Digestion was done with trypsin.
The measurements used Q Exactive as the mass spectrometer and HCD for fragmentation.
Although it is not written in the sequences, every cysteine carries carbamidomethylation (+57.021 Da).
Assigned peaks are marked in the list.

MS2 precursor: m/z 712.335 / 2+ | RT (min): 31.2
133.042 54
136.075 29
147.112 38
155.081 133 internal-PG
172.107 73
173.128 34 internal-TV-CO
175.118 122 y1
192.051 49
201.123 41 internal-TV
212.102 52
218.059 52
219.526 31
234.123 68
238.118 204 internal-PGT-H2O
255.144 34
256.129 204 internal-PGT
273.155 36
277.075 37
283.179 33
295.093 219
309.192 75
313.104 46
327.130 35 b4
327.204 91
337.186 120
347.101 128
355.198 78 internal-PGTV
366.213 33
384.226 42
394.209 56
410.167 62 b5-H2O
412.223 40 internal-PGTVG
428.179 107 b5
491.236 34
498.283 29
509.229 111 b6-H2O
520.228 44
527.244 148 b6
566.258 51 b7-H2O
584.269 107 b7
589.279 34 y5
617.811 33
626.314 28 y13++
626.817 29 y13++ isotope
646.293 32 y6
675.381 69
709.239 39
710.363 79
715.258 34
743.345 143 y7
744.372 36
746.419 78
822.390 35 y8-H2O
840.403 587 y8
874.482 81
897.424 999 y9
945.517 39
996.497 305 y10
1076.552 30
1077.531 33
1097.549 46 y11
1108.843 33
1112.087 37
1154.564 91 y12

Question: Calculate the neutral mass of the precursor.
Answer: A neutral mass of 1422.655 Da follows from (m/z − 1.00728) × 2.

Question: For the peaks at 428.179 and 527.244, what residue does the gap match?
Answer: The match is valine (V): gap 99.065, residue mass 99.068.

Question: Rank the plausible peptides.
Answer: GDPGTVGPPGPMGER [secure, 99%]

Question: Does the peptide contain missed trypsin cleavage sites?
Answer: Zero missed sites.

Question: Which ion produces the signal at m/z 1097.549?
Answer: m/z 1097.549 = y11; the last 11 residues (TVGPPGPMGER), charge 1+.

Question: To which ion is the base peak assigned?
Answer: mz=897.424; ion=y9; description=the last 9 residues (GPPGPMGER), charge 1+

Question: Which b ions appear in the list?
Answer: b4, b5, b6 and b7.